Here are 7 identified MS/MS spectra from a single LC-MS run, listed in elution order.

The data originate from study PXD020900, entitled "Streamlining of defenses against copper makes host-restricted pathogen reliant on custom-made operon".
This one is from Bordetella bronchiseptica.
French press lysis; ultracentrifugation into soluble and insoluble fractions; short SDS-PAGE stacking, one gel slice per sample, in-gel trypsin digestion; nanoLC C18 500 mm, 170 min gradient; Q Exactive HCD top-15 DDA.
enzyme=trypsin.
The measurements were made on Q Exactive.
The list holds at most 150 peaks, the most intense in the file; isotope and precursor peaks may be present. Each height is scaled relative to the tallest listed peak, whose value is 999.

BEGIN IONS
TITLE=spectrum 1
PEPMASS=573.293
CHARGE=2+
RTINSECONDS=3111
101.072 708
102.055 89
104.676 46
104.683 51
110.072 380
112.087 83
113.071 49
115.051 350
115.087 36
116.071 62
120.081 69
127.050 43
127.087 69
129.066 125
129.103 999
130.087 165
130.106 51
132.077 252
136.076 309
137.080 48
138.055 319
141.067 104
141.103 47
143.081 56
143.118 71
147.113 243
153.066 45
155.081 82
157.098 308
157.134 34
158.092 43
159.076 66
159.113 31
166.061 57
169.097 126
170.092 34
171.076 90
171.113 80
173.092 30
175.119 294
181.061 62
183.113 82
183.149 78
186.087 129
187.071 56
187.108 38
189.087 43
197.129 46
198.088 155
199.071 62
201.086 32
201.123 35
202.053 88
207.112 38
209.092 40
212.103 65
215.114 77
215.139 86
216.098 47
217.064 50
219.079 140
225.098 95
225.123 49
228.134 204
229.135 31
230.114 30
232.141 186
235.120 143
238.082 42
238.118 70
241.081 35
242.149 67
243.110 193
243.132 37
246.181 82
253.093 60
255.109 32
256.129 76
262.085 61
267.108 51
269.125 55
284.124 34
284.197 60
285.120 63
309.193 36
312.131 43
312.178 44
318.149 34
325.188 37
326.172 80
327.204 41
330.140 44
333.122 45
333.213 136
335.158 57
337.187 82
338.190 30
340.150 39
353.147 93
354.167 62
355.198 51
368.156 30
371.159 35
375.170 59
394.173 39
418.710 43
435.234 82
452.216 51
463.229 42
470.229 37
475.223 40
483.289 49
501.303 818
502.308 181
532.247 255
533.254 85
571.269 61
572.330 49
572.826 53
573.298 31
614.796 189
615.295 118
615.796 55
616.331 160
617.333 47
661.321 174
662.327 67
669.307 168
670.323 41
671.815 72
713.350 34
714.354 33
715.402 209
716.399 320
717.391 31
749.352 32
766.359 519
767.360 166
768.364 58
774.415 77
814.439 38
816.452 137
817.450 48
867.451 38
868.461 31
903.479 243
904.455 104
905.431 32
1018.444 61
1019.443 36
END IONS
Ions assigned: 101.072 is Q immonium; 115.051 is b2; 129.103 is y1-H2O; 130.087 is y1-NH3; 130.106 is y1-H2O isotope; 147.113 is y1; 215.114 is a3; 225.098 is b3-H2O; 238.118 is PAS-H2O internal; 243.110 is b3; 246.181 is y2; 256.129 is PAS internal; 284.124 is DPA internal; 312.131 is b4-H2O; 330.140 is b4; 333.213 is y3; 355.198 is PASV internal; 371.159 is DPAS internal; 483.289 is y5-H2O; 501.303 is y5; 502.308 is y5 isotope; 616.331 is y6; 617.333 is y6 isotope; 715.402 is y7; 816.452 is y8; 817.450 is y8 isotope; 903.479 is y9
Sequence: GGQSTVDPASVK
Reliability: very strong

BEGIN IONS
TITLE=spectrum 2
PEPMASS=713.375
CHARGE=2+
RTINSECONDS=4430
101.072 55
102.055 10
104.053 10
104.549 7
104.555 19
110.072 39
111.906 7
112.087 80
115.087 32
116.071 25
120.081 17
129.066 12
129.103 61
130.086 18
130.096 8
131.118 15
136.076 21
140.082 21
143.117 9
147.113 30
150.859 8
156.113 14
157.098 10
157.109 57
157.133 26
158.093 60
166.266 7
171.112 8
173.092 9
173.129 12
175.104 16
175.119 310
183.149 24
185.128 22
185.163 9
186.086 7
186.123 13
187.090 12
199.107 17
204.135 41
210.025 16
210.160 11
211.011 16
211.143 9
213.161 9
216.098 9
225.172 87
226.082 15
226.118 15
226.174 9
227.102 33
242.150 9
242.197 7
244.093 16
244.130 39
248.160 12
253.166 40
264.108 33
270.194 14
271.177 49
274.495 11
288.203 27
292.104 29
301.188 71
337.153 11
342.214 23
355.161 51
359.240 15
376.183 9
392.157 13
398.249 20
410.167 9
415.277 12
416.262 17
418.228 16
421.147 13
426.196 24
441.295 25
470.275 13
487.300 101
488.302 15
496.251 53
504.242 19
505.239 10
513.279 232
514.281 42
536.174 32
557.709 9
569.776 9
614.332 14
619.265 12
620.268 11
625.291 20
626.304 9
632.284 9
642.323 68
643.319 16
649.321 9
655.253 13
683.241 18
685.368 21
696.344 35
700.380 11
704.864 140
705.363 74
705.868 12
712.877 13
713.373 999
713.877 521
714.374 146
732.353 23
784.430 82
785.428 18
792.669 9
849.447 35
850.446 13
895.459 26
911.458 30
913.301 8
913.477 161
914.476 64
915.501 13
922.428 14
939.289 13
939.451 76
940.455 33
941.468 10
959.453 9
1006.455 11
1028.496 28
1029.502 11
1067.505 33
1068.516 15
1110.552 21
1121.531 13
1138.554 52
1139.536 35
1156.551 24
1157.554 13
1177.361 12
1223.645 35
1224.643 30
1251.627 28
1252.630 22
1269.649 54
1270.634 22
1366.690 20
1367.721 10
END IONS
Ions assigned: 101.072 is Q immonium; 102.055 is E immonium; 112.087 is R-NH3 immonium; 157.109 is y1-H2O; 157.133 is AL-CO internal; 158.093 is y1-NH3; 175.119 is y1; 185.128 is AL internal; 199.107 is PE-CO internal; 216.098 is QD-CO internal; 227.102 is PE internal; 242.150 is LQ internal; 242.197 is a2; 244.093 is QD internal; 253.166 is b2-NH3; 270.194 is b2; 271.177 is y2-NH3; 288.203 is y2; 337.153 is PEQ-H2O internal; 342.214 is y3-NH3; 355.161 is PEQ internal; 359.240 is y3; 398.249 is b3; 426.196 is APEQ internal; 470.275 is y4-NH3; 487.300 is y4; 488.302 is y4 isotope; 496.251 is b4-NH3; 513.279 is b4; 514.281 is b4 isotope; 569.776 is b10++; 625.291 is b5-NH3; 642.323 is b5; 696.344 is b6-NH3; 704.864 is parent-NH3++; 705.363 is parent-NH3++ isotope; 705.868 is parent-NH3++ 2nd isotope; 713.373 is parent++; 713.877 is parent++ isotope; 714.374 is parent++ 2nd isotope; 784.430 is y7; 785.428 is y7 isotope; 895.459 is y8-H2O; 911.458 is a8; 913.477 is y8; 914.476 is y8 isotope; 922.428 is b8-NH3; 939.451 is b8; 940.455 is b8 isotope; 1028.496 is y9; 1029.502 is y9 isotope; 1067.505 is b9; 1068.516 is b9 isotope; 1110.552 is a10; 1121.531 is b10-NH3; 1138.554 is b10; 1139.536 is y10-NH3; 1156.551 is y10; 1157.554 is y10 isotope; 1223.645 is a11; 1224.643 is a11 isotope; 1251.627 is b11; 1252.630 is b11 isotope; 1269.649 is y11
Sequence: RLQDEAPEQALR
Reliability: very strong

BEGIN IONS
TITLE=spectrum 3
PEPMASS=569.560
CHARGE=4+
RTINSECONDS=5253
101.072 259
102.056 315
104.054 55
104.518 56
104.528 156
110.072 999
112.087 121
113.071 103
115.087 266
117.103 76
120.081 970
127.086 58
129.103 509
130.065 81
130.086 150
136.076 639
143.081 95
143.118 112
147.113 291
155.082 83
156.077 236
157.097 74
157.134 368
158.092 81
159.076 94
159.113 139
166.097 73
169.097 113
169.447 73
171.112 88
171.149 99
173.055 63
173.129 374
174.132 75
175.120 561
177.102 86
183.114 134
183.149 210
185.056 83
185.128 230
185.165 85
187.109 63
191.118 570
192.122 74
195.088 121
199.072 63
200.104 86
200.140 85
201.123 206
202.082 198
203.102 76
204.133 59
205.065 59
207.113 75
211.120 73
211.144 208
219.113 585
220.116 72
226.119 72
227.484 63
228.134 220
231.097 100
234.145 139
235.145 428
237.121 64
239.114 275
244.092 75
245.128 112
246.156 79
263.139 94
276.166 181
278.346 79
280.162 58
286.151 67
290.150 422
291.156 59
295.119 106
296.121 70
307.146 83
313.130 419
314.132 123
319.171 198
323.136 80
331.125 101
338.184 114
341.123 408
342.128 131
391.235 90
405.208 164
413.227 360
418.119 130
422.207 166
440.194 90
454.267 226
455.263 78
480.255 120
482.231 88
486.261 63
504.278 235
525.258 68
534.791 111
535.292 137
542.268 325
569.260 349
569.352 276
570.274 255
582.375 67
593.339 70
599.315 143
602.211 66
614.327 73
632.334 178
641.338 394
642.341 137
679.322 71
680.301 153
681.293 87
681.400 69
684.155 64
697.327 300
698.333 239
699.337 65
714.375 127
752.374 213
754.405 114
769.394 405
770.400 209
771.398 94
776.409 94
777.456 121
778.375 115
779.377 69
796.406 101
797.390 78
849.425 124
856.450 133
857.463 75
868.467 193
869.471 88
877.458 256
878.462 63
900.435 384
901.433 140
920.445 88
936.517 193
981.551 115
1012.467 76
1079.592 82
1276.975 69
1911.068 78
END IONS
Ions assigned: 101.072 is Q immonium; 102.056 is a1; 110.072 is H immonium; 112.087 is R-NH3 immonium; 156.077 is y1; 286.151 is b2; 331.125 is SNE internal; 413.227 is y3; 454.267 is PVASV internal; 534.791 is b10++; 535.292 is b10++ isotope; 542.268 is y4; 593.339 is b5-NH3; 599.315 is b11++; 641.338 is y5; 642.341 is y5 isotope; 681.400 is b6; 752.374 is y6-NH3; 754.405 is y13++; 769.394 is y6; 770.400 is y6 isotope; 771.398 is y6 2nd isotope; 868.467 is y7; 869.471 is y7 isotope; 981.551 is y8
Sequence: ERKPVASVSNEPLVQVETRH
Reliability: very strong

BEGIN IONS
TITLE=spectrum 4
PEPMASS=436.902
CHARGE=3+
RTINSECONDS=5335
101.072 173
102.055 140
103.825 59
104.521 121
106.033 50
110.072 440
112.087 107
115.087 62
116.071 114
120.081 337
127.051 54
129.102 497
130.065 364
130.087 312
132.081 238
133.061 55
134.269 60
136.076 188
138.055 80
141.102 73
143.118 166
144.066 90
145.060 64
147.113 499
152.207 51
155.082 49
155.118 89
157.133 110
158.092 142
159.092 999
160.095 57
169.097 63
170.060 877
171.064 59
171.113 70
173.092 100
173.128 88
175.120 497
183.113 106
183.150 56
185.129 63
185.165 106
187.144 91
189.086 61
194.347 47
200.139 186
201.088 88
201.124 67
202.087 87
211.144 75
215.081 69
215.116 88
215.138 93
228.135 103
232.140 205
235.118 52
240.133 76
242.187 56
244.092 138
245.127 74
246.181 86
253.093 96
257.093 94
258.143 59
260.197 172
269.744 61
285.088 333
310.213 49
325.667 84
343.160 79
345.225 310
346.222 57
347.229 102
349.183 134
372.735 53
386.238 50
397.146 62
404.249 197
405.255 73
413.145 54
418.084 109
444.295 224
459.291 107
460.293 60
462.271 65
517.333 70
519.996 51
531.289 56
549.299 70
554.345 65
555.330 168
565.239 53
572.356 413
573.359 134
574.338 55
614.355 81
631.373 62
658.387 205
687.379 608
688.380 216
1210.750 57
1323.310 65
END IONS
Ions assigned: 110.072 is H immonium; 129.102 is y1-H2O; 130.087 is y1-NH3; 141.102 is a2; 147.113 is y1; 169.097 is b2; 202.087 is b4-H2O++; 242.187 is y2-H2O; 260.197 is y2; 347.229 is y3; 372.735 is y7++; 386.238 is y4-H2O; 404.249 is y4; 405.255 is y4 isotope; 517.333 is y5; 565.239 is b6; 614.355 is y6-NH3; 631.373 is y6
Sequence: APHDGSLNIGSLK
Reliability: very strong

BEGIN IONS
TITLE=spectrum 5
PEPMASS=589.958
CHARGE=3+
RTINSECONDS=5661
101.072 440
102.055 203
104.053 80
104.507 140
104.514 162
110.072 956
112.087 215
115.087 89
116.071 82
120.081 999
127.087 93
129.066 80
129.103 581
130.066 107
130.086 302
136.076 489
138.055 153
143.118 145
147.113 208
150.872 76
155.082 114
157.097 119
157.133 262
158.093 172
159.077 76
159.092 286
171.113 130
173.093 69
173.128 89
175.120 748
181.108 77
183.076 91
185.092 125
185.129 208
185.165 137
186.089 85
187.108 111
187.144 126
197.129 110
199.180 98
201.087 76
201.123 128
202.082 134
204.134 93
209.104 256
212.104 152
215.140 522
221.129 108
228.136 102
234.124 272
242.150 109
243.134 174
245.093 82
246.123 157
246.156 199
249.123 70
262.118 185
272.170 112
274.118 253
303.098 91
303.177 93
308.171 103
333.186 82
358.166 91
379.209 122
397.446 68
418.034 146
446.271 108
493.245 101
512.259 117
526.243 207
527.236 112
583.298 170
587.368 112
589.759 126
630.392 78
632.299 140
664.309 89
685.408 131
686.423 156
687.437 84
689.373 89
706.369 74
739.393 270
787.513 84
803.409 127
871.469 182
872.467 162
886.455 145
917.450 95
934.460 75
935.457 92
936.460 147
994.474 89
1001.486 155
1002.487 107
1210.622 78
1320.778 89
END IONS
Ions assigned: 101.072 is Q immonium; 102.055 is E immonium; 104.053 is M immonium; 110.072 is H immonium; 112.087 is R-NH3 immonium; 120.081 is F immonium; 158.093 is y1-NH3; 175.120 is y1; 181.108 is a2; 209.104 is b2; 228.136 is GVA internal; 242.150 is AVA internal; 246.156 is y2; 308.171 is b3; 379.209 is b4; 512.259 is y4; 526.243 is b5; 583.298 is y5; 739.393 is y7; 886.455 is y8; 1001.486 is y9; 1002.487 is y9 isotope
Sequence: HAVAM(ox)LQDFGVAHEAR
Reliability: very strong

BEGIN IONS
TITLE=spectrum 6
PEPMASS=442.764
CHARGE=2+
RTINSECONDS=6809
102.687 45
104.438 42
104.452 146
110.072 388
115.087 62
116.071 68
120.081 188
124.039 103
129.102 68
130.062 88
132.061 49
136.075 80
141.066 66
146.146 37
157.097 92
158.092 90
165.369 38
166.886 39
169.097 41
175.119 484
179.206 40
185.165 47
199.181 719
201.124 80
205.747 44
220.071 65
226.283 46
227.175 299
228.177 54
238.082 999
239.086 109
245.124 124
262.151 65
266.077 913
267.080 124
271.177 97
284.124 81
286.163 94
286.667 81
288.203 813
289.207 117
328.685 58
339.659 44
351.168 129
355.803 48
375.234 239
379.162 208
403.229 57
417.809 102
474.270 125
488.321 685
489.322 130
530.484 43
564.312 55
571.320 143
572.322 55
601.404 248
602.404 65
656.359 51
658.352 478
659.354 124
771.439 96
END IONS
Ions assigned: 158.092 is y1-NH3; 175.119 is y1; 199.181 is a2; 227.175 is b2; 228.177 is b2 isotope; 271.177 is y2-NH3; 284.124 is PAD internal; 286.163 is y5++; 288.203 is y2; 289.207 is y2 isotope; 403.229 is y3; 474.270 is y4; 571.320 is y5; 572.322 is y5 isotope; 658.352 is y6; 659.354 is y6 isotope; 771.439 is y7
Sequence: ILSPADLR
Reliability: very strong

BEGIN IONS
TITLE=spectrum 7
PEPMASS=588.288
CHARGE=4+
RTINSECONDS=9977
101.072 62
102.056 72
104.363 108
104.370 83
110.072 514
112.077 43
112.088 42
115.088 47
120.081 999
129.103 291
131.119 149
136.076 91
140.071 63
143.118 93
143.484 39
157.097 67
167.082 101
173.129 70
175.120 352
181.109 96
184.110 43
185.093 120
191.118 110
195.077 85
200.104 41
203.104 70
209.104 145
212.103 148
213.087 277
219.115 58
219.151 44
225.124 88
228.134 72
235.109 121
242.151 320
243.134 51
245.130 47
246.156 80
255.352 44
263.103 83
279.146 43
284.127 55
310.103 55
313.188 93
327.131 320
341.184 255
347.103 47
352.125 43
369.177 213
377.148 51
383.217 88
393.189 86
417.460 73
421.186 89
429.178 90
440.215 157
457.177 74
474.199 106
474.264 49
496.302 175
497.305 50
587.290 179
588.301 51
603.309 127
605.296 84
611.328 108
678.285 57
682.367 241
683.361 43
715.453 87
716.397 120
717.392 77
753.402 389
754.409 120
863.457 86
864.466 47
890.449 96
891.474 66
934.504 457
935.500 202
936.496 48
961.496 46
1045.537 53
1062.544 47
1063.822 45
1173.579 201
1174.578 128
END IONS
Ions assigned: 102.056 is a1; 110.072 is H immonium; 112.088 is R-NH3 immonium; 120.081 is F immonium; 129.103 is GV-CO internal; 157.097 is GV internal; 175.120 is y1; 181.109 is AH-CO internal; 184.110 is PN-CO internal; 191.118 is AF-CO internal; 203.104 is a2; 209.104 is AH internal; 212.103 is PN internal; 213.087 is b2-H2O; 219.115 is AF internal; 228.134 is GVA internal; 235.109 is DF-CO internal; 245.130 is FP internal; 246.156 is y2; 263.103 is DF internal; 284.127 is PDA internal; 327.131 is PND internal; 369.177 is b4-H2O; 377.148 is NDF internal; 383.217 is y3; 421.186 is PDAH internal; 440.215 is b5-H2O; 474.199 is FPND internal; 496.302 is y4; 497.305 is y4 isotope; 605.296 is b6; 611.328 is y5; 682.367 is y6; 753.402 is y7; 754.409 is y7 isotope; 961.496 is y9; 1173.579 is y11; 1174.578 is y11 isotope
Sequence: ETGVAFPNDFVPDAHAADLHAR
Reliability: very strong